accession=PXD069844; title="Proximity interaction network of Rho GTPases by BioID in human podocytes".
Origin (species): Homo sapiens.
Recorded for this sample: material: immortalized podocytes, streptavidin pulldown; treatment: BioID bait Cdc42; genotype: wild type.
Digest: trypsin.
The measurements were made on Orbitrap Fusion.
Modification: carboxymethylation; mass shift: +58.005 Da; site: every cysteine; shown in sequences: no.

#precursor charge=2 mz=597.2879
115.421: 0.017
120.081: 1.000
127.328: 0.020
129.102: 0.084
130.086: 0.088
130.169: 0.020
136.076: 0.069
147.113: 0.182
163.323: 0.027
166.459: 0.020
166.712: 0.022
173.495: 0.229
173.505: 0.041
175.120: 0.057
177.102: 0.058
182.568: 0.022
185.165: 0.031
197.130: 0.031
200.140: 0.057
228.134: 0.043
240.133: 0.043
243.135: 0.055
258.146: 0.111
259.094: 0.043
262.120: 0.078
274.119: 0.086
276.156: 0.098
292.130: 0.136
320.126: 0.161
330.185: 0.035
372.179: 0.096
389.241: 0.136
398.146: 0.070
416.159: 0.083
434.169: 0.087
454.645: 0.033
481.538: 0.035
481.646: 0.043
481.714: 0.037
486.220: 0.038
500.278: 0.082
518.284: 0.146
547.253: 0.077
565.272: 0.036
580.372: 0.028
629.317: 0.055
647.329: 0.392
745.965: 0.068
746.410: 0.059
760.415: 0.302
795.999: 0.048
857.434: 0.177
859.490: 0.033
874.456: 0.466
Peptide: (fo)-SGFNLEELEK (prob. 85%); else other (prob. 15%)
Modified residues: formylation on the N-terminus
Mass error: +0.1 ppm
Explained intensity: 76%
Backbone bonds with an ion: 7 of 9
From protein: Guanine nucleotide-binding protein-like 3 (GNL3, Q9BVP2)
Protein positions: 425-434
Species: Homo sapiens
Order not shown by the fragments: S1-F3
Annotated peaks: 120.081 -> imm(F) | 129.102 -> y1-18 | 130.086 -> y1-17 | 147.113 -> y1 | 200.140 -> int. NL-28 | 228.134 -> int. NL | 243.135 -> int. LE | 258.146 -> y2-18 | 259.094 -> int. EE | 262.120 -> int. FN | 276.156 -> y2 | 292.130 -> a3 | 320.126 -> b3 | 372.179 -> int. LEE | 389.241 -> y3 | 416.159 -> b4-18 | 434.169 -> b4 | 486.220 -> int. NLEE | 500.278 -> y4-18 | 518.284 -> y4 | 547.253 -> b5 | 629.317 -> y5-18 | 647.329 -> y5 | 760.415 -> y6 | 857.434 -> y7-17 | 874.456 -> y7